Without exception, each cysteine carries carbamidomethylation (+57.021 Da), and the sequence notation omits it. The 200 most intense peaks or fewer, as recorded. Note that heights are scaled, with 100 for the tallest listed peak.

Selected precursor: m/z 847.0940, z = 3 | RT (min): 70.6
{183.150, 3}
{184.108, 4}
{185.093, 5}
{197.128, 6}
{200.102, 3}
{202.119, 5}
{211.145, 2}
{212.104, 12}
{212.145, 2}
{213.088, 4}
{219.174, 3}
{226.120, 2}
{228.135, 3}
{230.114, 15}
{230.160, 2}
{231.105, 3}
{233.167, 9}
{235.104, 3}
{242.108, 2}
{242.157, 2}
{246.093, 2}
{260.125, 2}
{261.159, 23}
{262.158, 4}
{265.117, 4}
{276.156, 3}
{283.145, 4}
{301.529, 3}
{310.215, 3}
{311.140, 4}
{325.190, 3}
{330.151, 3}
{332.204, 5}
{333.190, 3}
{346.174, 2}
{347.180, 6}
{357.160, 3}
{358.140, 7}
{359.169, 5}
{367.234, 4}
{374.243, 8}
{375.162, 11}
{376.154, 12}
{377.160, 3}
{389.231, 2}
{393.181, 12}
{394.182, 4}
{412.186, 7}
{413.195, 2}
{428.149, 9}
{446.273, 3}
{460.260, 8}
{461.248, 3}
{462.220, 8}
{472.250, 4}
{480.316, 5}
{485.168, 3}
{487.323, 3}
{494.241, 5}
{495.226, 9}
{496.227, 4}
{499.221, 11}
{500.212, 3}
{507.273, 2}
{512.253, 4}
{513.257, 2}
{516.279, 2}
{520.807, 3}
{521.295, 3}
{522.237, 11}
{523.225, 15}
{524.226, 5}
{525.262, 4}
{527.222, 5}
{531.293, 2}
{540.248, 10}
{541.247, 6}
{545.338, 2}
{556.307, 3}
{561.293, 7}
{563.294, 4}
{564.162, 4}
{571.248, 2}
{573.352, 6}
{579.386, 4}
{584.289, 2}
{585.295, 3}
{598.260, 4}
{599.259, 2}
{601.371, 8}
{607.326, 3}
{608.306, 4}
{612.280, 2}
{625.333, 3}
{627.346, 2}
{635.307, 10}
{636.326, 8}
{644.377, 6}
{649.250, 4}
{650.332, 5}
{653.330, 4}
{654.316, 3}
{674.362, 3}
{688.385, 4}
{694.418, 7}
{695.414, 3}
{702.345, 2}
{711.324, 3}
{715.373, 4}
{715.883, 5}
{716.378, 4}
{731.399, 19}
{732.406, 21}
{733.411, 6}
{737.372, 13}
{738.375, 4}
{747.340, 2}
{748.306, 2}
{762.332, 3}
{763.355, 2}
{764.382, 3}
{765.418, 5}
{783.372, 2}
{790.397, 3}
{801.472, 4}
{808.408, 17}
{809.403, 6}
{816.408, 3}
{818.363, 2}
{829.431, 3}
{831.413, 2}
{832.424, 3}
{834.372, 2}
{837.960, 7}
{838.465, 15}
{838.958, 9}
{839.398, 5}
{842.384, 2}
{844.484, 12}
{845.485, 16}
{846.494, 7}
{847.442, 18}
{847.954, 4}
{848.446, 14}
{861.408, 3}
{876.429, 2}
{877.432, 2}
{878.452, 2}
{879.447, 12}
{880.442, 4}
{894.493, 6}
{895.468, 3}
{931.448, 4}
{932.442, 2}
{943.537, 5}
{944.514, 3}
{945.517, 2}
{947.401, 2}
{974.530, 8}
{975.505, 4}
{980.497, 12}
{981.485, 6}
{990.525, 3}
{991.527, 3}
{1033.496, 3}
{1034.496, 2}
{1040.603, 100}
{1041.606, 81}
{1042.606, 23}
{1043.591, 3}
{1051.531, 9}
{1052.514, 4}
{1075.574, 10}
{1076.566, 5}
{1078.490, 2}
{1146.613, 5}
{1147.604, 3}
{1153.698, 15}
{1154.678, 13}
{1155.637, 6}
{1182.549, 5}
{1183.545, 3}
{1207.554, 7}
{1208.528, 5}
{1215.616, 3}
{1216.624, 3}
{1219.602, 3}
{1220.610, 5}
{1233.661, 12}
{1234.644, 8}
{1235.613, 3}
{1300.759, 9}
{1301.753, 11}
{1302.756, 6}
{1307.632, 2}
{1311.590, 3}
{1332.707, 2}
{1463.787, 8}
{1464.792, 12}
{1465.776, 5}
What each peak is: 374.243 y3; 487.323 y4; 601.371 y5; 732.406 y6; 845.485 y7; 974.530 y8; 1075.574 y9; 1146.613 y10; 1233.661 y11; 1332.707 y12; 261.159 b2; 460.260 b4; 644.377 b6; 816.408 b8; 931.448 b9; 1078.490 b10; 715.373 y6-17; 1215.616 y11-18; 556.307 b5-17; 627.346 b6-17; 233.167 a2; 733.411 y6 13C; 846.494 y7 13C; 1216.624 y11-18 13C
Ranking:
* LFAQLAGDDM[+15.9949]EVSATELMNILNK: 99%
Formula: C109H179N27O38S2; Monoisotopic mass: 2538.2346 Da; Share of listed intensity explained: 14%; Source protein: Calpain small subunit 1 (CAPNS1, P04632); Organism: Homo sapiens; Order taken from the database: L1-F2, A3-Q4, L5-A6, G7-D8, L21-K23

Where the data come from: Source species: Homo sapiens. Sample conditions: material: kidney biopsy, formalin-fixed paraffin-embedded; clinical group: focal segmental glomerulosclerosis (children). Enzyme: trypsin. Fragmentation: HCD; instrument: Q Exactive HF.